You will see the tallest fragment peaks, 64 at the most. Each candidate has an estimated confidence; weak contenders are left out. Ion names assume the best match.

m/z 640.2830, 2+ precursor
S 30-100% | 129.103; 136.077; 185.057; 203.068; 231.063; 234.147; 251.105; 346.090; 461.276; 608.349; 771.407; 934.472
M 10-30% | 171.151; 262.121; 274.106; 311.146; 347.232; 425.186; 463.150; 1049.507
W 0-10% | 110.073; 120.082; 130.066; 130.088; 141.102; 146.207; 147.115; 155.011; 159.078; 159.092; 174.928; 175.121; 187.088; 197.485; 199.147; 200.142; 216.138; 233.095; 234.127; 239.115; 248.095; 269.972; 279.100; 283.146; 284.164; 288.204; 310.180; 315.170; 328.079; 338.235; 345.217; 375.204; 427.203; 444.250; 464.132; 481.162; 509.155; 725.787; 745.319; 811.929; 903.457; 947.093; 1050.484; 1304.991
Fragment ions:
147.115: y1 +K
234.147: y2 +S
347.232: y3 +L
461.276: y4 +N
608.349: y5 +F
771.407: y6 +Y
934.472: y7 +Y
1049.507: y8 +D
231.063: b2 +DD
346.090: b3 +D
509.155: b4 +Y
129.103: y1-18
130.088: y1-17
216.138: y2-18
444.250: y4-17
328.079: b3-18
203.068: a2
481.162: a4
234.127: int FN-28
251.105: int DY-28
262.121: int FN
279.100: int DY
315.170: int NLS
375.204: int FNL
425.186: int YFN
120.082: Imm-F
136.077: Imm-Y
Rank 1: DDDYYFNLSK 0.99
Modified residues: none
Elemental formula: C58H78N12O21
Monoisotopic mass: 1278.5404 Da
Bonds covered: 8 of 9
Observed mass: 1278.551 Da
Residues the ladder does not order: none

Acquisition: The sample comes from Homo sapiens. Tandem mass spectra were obtained by HCD.